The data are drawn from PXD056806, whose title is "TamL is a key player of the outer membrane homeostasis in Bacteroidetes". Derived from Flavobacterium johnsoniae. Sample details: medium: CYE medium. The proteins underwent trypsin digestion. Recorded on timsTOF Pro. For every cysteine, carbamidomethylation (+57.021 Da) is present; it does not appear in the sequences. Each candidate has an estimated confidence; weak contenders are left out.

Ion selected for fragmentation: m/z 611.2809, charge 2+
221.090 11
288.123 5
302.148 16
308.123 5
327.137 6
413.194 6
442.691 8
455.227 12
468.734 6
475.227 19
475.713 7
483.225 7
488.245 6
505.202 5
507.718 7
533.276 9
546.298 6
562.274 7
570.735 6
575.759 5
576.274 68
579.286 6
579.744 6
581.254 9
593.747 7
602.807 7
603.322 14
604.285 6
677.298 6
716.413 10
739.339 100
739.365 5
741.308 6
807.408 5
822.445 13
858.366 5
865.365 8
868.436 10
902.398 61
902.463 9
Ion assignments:
y4: 475.227
y5: 576.274
y6: 739.339
y7: 902.398
y9++: 575.759
b4: 483.225
b3-H2O: 302.148
a4: 455.227
internal-YY: 327.137
Interpretation: ATFYYTANDR
Estimated confidence: 99%
Other candidates: -
Calculated mass: 1220.5462 Da; Intensity explained: 57%; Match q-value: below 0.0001; Measured neutral mass: 1220.547 Da; Residues the ladder does not order: T2-F3, A7-R10